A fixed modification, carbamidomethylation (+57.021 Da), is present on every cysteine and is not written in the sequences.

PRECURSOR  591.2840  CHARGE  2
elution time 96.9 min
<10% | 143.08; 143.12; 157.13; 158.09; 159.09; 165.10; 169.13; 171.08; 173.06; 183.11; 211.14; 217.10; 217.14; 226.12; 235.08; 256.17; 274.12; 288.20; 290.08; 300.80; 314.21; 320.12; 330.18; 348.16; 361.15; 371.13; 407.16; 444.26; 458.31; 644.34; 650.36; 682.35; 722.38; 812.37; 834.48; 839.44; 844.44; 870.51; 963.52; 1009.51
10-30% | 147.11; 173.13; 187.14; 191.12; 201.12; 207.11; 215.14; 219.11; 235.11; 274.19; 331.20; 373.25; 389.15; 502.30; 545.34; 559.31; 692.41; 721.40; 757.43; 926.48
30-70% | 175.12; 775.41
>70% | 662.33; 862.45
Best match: GDFSLCEVVR
Probability: 0.99
Competing matches: n/a
PTMs: only the fixed ones
Formula: C50H80N14O17S
Mass error: -1.0 ppm
From protein: Threonine synthase-like 2 (Thnsl2, Q5M7T9)
Residues: 298-307
Order not shown by the fragments: G1-D2
Peak assignments:
* 158.09 = y1-NH3
* 173.06 = b2
* 173.13 = int. SL-CO
* 175.12 = y1
* 183.11 = int. SL-H2O
* 201.12 = int. SL
* 207.11 = int. FS-CO
* 217.10 = int. FS-H2O
* 235.11 = int. FS
* 274.12 = int. LC
* 274.19 = y2
* 290.08 = int. CE
* 320.12 = b3
* 361.15 = int. SLC
* 373.25 = y3
* 389.15 = b4-H2O
* 407.16 = b4
* 502.30 = y4
* 662.33 = y5
* 775.41 = y6
* 844.44 = y7-H2O
* 862.45 = y7
* 1009.51 = y8
Likely co-fragmented peptide: AAISM[Oxidation]FSAVIR [z=2] - b2 143.08, b3 256.17, y2 288.20, y4 458.31, y5 545.34, y6 692.41, y8 926.48

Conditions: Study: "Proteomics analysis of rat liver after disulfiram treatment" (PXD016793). The sample analysed here came from Rattus norvegicus. Protease for the digest: trypsin. Mass spectrometer Q Exactive, fragmentation HCD.